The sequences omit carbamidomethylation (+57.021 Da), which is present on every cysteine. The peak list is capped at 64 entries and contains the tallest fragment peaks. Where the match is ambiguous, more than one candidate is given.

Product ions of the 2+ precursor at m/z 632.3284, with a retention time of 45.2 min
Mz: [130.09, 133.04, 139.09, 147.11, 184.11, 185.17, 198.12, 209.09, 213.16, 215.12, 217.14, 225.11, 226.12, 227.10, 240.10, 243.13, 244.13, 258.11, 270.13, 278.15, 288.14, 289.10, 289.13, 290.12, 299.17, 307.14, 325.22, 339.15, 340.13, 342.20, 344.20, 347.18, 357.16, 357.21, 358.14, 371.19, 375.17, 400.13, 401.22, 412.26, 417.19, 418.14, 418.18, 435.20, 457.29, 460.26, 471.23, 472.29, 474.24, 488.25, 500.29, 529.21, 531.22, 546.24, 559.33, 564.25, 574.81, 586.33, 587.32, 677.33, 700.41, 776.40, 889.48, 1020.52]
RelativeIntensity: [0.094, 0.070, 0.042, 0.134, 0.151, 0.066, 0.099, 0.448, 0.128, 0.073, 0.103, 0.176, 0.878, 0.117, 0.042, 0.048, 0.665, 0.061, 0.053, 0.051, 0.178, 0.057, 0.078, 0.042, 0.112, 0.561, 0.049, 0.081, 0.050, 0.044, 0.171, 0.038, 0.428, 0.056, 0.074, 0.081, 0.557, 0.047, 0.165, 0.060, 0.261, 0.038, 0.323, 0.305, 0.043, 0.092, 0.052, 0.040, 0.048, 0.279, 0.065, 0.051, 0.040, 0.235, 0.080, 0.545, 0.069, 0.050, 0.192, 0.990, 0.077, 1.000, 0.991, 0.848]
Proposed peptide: DKMLVIEQCK
ID confidence: high, 99%
Other possibilities: none
Theoretical neutral mass: 1262.6363 Da; Precursor mass error: +4.7 ppm; Matched intensity: 84%; Protein match: T-complex protein 1 subunit epsilon (CCT5, P48643); Protein positions: 369-378; Taxon: Homo sapiens; Neutral mass: 1262.642 Da; Residues the ladder does not order: none
Fragment annotation:
ion	m/z
y(1)	147.11
y(2)	307.14
y(3)	435.20
y(4)	564.25
y(5)	677.33
y(6)	776.40
y(7)	889.48
y(8)	1020.52
y(9)++	574.81
b(2)	244.13
b(3)	375.17
b(4)	488.25
b(5)	587.32
b(6)	700.41
y(1)-NH3	130.09
y(2)-H2O	289.13
y(2)-NH3	290.12
y(3)-H2O	417.19
y(3)-NH3	418.18
y(4)-H2O	546.24
b(2)-H2O	226.12
b(2)-NH3	227.10
b(3)-H2O	357.16
b(3)-NH3	358.14
b(4)-NH3	471.23
a(3)	347.18
a(4)	460.26
a(5)	559.33
LV-CO internal	185.17
LV internal	213.16
EQ-H2O internal	240.10
IE internal	243.13
EQ internal	258.11
QC internal	289.10
VIE internal	342.20
MLV internal	344.20
IEQ internal	371.19
EQC-H2O internal	400.13
EQC internal	418.14
MLVI internal	457.29
KMLV internal	472.29
IEQC internal	531.22
Imm-C(cam)	133.04

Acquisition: The sample is from Homo sapiens. Sample conditions: treatment: no cross-linker; extract: anti-CCT antibody immunoprecipitation. The protease used was trypsin. Which instrument and fragmentation? Q Exactive HF and HCD.